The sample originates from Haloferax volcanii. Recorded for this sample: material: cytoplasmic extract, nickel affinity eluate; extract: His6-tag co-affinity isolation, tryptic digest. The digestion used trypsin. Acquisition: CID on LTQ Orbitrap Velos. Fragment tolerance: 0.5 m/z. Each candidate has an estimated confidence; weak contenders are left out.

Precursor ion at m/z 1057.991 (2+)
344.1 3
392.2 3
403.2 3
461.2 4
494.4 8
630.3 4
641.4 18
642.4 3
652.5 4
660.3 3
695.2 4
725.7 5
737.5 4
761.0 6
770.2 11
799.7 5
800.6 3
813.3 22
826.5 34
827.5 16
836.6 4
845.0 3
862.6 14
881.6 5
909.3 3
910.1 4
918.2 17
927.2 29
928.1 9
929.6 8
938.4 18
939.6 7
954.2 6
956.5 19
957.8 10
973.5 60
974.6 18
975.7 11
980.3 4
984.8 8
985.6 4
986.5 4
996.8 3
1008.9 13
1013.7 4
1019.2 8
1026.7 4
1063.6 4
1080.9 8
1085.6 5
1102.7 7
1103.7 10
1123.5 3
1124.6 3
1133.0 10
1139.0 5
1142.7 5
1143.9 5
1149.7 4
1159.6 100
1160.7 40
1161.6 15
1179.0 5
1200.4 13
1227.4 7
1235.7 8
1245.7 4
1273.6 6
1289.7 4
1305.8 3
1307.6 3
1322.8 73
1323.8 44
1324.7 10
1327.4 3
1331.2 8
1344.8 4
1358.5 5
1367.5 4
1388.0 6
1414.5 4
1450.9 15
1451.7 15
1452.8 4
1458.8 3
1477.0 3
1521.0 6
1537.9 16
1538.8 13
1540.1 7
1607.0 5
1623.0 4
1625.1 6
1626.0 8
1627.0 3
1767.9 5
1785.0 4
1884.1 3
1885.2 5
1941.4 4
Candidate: FDEVSSKYGEFGQFYVGR, confident
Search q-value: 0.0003
What each peak is:
mz,ion
392.2,b3
494.4,y4
641.4,y5
642.4,y5 isotope
813.3,y14++
826.5,y7
827.5,y7 isotope
862.6,y15++
918.2,y16-H2O++
927.2,y16++
938.4,b8-H2O
956.5,b8
973.5,y8
974.6,y8 isotope
1013.7,b9
1085.6,y9-NH3
1102.7,y9
1124.6,b10-H2O
1159.6,y10
1160.7,y10 isotope
1289.7,b11
1322.8,y11
1323.8,y11 isotope
1450.9,y12
1537.9,y13
1538.8,y13 isotope
1767.9,b15-NH3
1884.1,b16
1885.2,b16 isotope